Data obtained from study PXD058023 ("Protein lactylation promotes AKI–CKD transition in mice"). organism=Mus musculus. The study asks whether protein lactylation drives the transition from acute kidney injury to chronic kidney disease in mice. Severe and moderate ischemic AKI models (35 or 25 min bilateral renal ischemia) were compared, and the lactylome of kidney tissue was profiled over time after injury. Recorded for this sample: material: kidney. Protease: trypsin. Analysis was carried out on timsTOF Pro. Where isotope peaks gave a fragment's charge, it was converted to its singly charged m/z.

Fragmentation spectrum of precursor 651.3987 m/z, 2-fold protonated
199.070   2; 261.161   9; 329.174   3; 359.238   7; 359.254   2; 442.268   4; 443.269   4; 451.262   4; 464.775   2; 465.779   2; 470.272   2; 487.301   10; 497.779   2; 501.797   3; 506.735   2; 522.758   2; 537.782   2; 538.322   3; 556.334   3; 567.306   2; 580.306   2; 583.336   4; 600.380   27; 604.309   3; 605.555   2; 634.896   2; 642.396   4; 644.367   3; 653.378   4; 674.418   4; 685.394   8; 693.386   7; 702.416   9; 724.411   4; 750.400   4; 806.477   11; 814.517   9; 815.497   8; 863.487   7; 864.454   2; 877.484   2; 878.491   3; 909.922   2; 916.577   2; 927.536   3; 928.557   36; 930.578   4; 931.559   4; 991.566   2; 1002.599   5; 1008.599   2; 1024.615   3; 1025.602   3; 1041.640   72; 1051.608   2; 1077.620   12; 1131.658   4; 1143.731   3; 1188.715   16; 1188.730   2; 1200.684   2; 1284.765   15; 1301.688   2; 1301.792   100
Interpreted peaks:
mz,ion
261.16,b2
359.24,y3
442.27,internal-LNK(hib)
464.78,y7 2+
470.27,b4-H2O
487.30,y4
600.38,y5
642.40,p-H2O 2+
674.42,a5
685.39,b5-NH3
702.42,b5
814.52,y6
815.50,b6
928.56,y7
1024.62,y8-NH3
1041.64,y8
1188.72,y9
1301.79,p
Peptide: LFLNK(hib)IQALR
Assignment confidence: probable
Next best: none found
Modified residues: hydroxyisobutyrylation on K5; Bonds covered: 7 of 9; From protein: Microtubule-actin cross-linking factor 1, isoforms 1/2/3/4 (Macf1, Q9QXZ0); Protein's organism: Mus musculus; Precursor neutral mass: 1300.783 Da; Order not shown by the fragments: A8-R10